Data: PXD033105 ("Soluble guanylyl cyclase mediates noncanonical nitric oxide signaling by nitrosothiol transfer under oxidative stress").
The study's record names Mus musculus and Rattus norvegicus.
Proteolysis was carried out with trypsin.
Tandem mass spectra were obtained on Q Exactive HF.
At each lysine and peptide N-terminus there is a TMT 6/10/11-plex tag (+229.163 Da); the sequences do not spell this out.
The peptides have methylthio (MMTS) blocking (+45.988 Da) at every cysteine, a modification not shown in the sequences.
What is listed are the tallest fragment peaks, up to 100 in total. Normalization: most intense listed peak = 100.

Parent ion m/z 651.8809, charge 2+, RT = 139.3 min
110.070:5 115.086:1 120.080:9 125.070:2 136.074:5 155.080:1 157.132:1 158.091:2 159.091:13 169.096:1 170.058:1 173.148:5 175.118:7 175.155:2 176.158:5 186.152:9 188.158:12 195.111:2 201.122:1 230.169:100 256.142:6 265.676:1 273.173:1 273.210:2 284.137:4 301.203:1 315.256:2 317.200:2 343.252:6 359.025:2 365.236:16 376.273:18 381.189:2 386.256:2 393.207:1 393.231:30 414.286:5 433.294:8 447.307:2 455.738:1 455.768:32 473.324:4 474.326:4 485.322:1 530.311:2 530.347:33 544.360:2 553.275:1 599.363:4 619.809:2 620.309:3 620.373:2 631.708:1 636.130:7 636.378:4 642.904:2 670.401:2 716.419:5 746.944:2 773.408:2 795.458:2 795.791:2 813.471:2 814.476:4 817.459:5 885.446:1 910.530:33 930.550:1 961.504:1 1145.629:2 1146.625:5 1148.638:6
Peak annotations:
Y immonium	136.074
internal PG	155.080
W immonium	159.091
internal PP	195.111
tag ion	230.169
internal PW-CO	256.142
internal PW	284.137
a(1)+	365.236
y(1)+	376.273
internal PPW	381.189
b(1)+	393.231
y(2)+	433.294
y(6)++	455.768
y(3)+	530.347
y(4)+	716.419
b(4)+	773.408
y(5)+	813.471
y(6)+	910.530
Proposed sequence: YPPWPGK
Assignment confidence: 99%
Precursor error: -5.0 ppm; Share of listed intensity explained: 66%; Cleavages seen: 6 of 6; Residues whose order the peaks leave open: none